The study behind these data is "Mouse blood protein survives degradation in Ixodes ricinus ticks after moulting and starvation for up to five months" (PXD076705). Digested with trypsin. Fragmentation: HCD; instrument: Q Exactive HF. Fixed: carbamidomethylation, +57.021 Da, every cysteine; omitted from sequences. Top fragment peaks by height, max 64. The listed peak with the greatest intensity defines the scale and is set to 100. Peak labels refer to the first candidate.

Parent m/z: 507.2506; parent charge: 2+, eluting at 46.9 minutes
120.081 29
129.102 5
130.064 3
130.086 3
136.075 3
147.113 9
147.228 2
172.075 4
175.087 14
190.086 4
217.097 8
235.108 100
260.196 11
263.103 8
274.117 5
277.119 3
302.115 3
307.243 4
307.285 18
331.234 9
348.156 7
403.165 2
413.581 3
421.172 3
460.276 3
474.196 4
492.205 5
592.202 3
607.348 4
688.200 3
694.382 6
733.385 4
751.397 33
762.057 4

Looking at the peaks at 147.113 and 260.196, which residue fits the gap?
The step is 113.083; leucine or isoleucine (L/I) has residue mass 113.084 and matches it.

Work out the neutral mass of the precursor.
The neutral mass is 1012.487 Da, from (m/z − 1.00728) × 2.

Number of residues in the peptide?
9 residues.

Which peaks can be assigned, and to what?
[(147.113, "y1 +K"), (260.196, "y2 +L"), (331.234, "y3 +A"), (460.276, "y4 +E"), (607.348, "y5 +F"), (694.382, "y6 +S"), (751.397, "y7 +G"), (263.103, "b2 +DF"), (129.102, "y1-H2O"), (130.086, "y1-NH3"), (733.385, "y7-H2O"), (302.115, "b3-H2O"), (235.108, "a2"), (277.119, "internal FE"), (348.156, "internal FEA"), (421.172, "internal GSFE"), (120.081, "imm F")]

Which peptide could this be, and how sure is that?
{"DFGSFEALK": "high"}

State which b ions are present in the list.
b2.